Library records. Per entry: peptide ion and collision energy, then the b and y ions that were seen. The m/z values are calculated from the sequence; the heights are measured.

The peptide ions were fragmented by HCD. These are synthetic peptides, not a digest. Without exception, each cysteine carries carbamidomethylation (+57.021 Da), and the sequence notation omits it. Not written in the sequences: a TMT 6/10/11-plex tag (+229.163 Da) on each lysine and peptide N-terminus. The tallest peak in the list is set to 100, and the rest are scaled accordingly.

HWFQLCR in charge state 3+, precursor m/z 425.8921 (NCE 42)
367.229;100.00% b1+,
175.119;26.00% y1+,
448.234;17.00% y3+,
576.292;16.00% y4+,
335.150;14.00% y2+,
553.308;11.00% b2+,
723.361;9.00% y5+,
277.158;7.00% b2++,
184.118;4.00% b1++,
700.377;2.00% b3+

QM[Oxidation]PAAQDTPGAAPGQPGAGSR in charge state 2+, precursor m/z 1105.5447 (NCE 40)
358.229;100.00% b1+,
1223.613;75.98% y14+,
1122.565;66.02% y13+,
826.417;50.00% y9+,
544.284;49.00% y6+,
1705.825;23.00% y19+,
505.264;20.00% b2+,
897.454;18.01% y10+,
1025.512;18.01% y12+,
175.119;14.00% y1+,
1338.640;14.00% y15+,
1466.698;9.00% y16+,
1537.735;9.00% y17+,
968.491;8.00% y11+,
1538.747;7.00% b14+,
729.364;6.00% y8+,
987.477;6.00% b7+,
1088.524;6.00% b8+,
1608.772;5.00% y18+,
319.172;4.00% y3+,
390.210;4.00% y4+,
672.342;4.00% y7+,
673.354;4.00% b4+,
744.391;4.00% b5+

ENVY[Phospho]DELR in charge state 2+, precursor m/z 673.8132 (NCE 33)
288.203;100.00% y2+,
175.119;60.01% y1+,
417.246;56.01% y3+,
359.213;24.00% b1+,
1059.423;24.00% b6+,
930.381;21.00% b5+,
572.324;13.00% b3+,
473.256;10.00% b2+,
1172.507;8.00% b7+,
988.414;5.00% y7+,
815.354;4.00% b4+,
532.273;2.00% y4+,
775.302;2.00% y5+,
874.371;2.00% y6+

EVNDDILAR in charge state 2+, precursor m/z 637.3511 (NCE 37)
802.378;100.00% b5+,
472.324;50.00% y4+,
915.489;41.99% y8+,
175.119;32.01% y1+,
587.351;26.00% y5+,
687.351;22.00% b4+,
359.213;20.00% b1+,
458.281;9.00% b2+,
1028.546;9.00% b7+,
572.324;8.00% b3+,
1099.583;8.00% b8+,
816.421;7.00% y7+,
246.156;5.00% y2+,
702.378;3.00% y6+

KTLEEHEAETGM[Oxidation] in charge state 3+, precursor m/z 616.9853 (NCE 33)
663.377;100.00% b7++,
763.417;75.00% b9++,
698.895;68.99% b8++,
598.856;68.02% b6++,
166.053;62.99% y1+,
223.075;50.98% y2+,
530.326;43.99% b5++,
324.122;30.00% y3+,
842.451;15.00% b11++,
465.805;14.00% b4++,
813.941;14.00% b10++,
1059.645;8.00% b5+,
930.602;4.00% b4+,
401.284;3.00% b3++,
453.165;3.00% y4+,
524.202;3.00% y5+,
294.218;2.00% b1++,
344.742;2.00% b2++,
587.428;2.00% b1+,
801.560;1.00% b3+

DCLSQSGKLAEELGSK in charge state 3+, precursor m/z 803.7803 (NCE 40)
376.276;100.00% y1+,
520.329;48.00% y3+,
345.197;40.99% b1+,
505.228;39.99% b2+,
962.536;37.01% y7+,
633.413;36.01% y4+,
667.861;35.01% b8++,
888.964;28.00% b12++,
891.498;27.00% y6+,
762.456;26.00% y5+,
824.442;26.00% b11++,
1075.620;26.00% y8+,
463.308;24.00% y2+,
724.403;24.00% b9++,
833.402;24.00% b5+,
618.312;23.00% b3+,
705.344;23.00% b4+,
759.921;18.01% b10++,
896.514;14.00% y13++,
920.435;14.00% b6+,
945.506;13.00% b13++,
977.456;10.00% b7+,
1017.533;10.00% b15++,
788.969;9.00% y11++,
1033.072;9.00% y15++,
745.453;8.00% y10++,
1334.714;7.00% b8+,
716.942;6.00% y9++,
974.017;6.00% b14++

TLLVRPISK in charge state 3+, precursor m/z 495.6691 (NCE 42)
673.445;100.00% y4+,
557.386;98.00% b3+,
463.308;87.99% y2+,
444.302;79.98% b2+,
656.454;37.01% b4+,
331.218;33.01% b1+,
406.781;28.00% b5++,
576.392;27.00% y3+,
376.276;25.00% y1+,
577.895;11.00% y8++,
521.353;9.00% y7++,
337.226;8.00% y4++,
464.811;6.00% y6++,
415.276;4.00% y5++,
555.366;4.00% b8++,
511.850;3.00% b7++

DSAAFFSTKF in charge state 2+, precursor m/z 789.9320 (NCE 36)
574.303;100.00% b4+,
721.372;89.99% b5+,
503.266;64.01% b3+,
711.424;60.99% y4+,
345.197;56.01% b1+,
858.492;54.98% y5+,
868.440;50.98% b6+,
432.229;38.99% b2+,
1005.561;37.99% y6+,
523.344;36.01% y2+,
707.393;34.01% b9++,
624.392;30.00% y3+,
955.472;30.00% b7+,
1234.667;28.00% y9+,
1076.598;27.00% y7+,
1147.635;16.00% y8+,
1056.520;14.00% b8+,
166.086;1.00% y1+

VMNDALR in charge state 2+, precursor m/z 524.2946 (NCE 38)
359.240;100.00% y3+,
175.119;98.00% y1+,
689.349;83.98% b4+,
760.386;38.99% b5+,
329.239;30.00% b1+,
719.350;16.00% y6+,
460.279;14.00% b2+,
574.322;13.00% b3+,
873.470;11.00% b6+,
588.310;6.00% y5+,
288.203;5.00% y2+,
474.267;3.00% y4+

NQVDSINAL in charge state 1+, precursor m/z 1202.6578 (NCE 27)
686.367;100.00% b4+,
886.483;71.00% b6+,
1071.563;52.98% b8+,
1000.526;49.00% b7+,
773.399;43.99% b5+,
571.340;33.01% b3+,
472.272;25.00% b2+,
344.213;10.00% b1+

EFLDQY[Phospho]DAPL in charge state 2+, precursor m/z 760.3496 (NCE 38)
229.155;100.00% y2+,
734.392;26.00% b4+,
619.365;17.00% b3+,
1220.507;16.00% b7+,
506.281;14.00% b2+,
862.451;13.00% b5+,
359.213;11.00% b1+,
1291.545;5.00% b8+,
1105.480;3.00% b6+,
300.192;2.00% y3+

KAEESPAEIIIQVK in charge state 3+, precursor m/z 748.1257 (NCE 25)
763.945;100.00% b10++,
707.403;77.98% b9++,
820.487;49.00% b11++,
716.487;46.00% y4+,
603.403;40.99% y3+,
650.861;38.99% b8++,
884.516;35.01% b12++,
376.276;29.00% y1+,
475.344;28.00% y2+,
829.571;23.00% y5+,
934.051;18.99% b13++,
502.295;7.00% b5++,
586.340;7.00% b7++,
942.655;7.00% y6+,
458.779;6.00% b4++,
358.747;5.00% y4++,
1003.582;4.00% b5+,
620.397;3.00% y9++,
1071.698;3.00% y7+,
1239.787;3.00% y9+,
1300.715;3.00% b8+,
1413.799;3.00% b9+,
1526.883;3.00% b10+,
302.205;2.00% y3++,
394.258;2.00% b3++,
415.289;2.00% y5++,
471.831;1.00% y6++,
728.435;1.00% y11++,
916.550;1.00% b4+,
1142.735;1.00% y8+,
1171.672;1.00% b7+,
1326.819;1.00% y10+